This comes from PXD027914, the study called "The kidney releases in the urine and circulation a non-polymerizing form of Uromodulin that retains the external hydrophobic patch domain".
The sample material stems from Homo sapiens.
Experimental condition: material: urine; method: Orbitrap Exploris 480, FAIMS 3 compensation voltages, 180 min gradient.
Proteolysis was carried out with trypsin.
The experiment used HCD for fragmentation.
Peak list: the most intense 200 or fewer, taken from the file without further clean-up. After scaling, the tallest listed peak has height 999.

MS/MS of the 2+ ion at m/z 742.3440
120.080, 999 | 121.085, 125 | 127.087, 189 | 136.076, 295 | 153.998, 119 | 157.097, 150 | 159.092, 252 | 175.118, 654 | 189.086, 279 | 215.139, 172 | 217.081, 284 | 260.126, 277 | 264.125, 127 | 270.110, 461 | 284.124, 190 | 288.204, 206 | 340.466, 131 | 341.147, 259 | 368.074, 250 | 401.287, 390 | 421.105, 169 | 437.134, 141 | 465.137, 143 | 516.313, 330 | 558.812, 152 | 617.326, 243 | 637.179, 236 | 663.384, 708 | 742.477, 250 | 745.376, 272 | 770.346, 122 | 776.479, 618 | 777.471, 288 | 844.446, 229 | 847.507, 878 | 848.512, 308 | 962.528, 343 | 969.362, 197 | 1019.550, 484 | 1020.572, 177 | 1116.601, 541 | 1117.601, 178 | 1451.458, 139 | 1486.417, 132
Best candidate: TDC[+47.9847]PGDALFDLLR (90%)
Formula: C62H98N16O24S
Error: +5.0 ppm
Explained intensity: 70%
Protein's organism: Homo sapiens
Order not shown by the fragments: T1-D2
Fragment matches: 175.118 y1 | 288.204 y2 | 401.287 y3 | 516.313 y4 | 663.384 y5 | 776.479 y6 | 847.507 y7 | 962.528 y8 | 1019.550 y9 | 1116.601 y10 | 558.812 y10^2+ | 217.081 b2 | 368.074 b3 | 465.137 b4 | 637.179 b6 | 189.086 a2 | 437.134 a4 | 270.110 int PGD | 341.147 int PGDA | 421.105 int DC[+47.9847]PG | 120.080 imm. F | 121.085 imm. F isotope | 848.512 y7 isotope | 1117.601 y10 isotope